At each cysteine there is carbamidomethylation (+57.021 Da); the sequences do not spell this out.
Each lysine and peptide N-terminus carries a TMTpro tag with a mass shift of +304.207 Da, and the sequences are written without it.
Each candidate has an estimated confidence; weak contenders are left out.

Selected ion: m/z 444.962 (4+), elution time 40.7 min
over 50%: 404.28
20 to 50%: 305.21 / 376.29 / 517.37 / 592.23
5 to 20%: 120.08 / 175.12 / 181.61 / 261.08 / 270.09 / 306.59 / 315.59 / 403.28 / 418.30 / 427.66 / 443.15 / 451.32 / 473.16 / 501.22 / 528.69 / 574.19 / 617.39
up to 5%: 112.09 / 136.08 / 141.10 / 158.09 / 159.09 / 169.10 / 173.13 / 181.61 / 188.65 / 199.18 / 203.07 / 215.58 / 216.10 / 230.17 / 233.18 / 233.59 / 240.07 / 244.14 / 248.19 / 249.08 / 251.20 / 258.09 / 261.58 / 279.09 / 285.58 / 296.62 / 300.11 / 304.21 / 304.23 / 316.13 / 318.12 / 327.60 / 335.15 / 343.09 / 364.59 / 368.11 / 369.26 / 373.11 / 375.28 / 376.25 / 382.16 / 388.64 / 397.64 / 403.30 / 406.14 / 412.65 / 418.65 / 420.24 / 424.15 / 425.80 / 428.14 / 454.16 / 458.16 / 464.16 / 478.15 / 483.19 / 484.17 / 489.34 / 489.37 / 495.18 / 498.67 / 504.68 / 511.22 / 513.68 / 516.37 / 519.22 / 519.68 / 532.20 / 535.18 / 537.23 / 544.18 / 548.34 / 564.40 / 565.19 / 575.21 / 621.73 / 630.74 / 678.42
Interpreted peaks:
- y(1), 175.12
- y(2), 335.15
- y(3), 495.18
- y(4), 592.23
- y(4)^2+, 296.62
- y(5)^2+, 373.11
- y(7)^2+, 473.16
- y(9)^2+, 574.19
- y(10)^2+, 630.74
- b(1), 404.28
- b(2), 517.37
- y(1)-17, 158.09
- y(2)-17, 318.12
- y(3)-17, 478.15
- y(4)-17, 575.21
- y(5)-17^2+, 364.59
- y(7)-18^2+, 464.16
- y(9)-18^2+, 565.19
- y(10)-18^2+, 621.73
- a(1), 376.29
- a(2), 489.37
- int(SD), 203.07
- int(PC), 258.09
- Imm-R-17, 112.09
- tag ion, 305.21
Sequences that fit:
  VLISDSLDPCCR with a calcium ion in place of two protons (+37.947 Da); the site is not settled - 90%
From protein: D-3-phosphoglycerate dehydrogenase (PHGDH, O43175)
Location: 9-20
Protein's organism: Homo sapiens
Neutral mass: 1775.819 Da

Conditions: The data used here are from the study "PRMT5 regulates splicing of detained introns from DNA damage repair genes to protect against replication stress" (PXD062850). The sample under study is from Homo sapiens. Conditions of this sample: material: Merkel cell carcinoma cells. Digested with trypsin. The instrument was Orbitrap Eclipse, and the fragmentation method was HCD.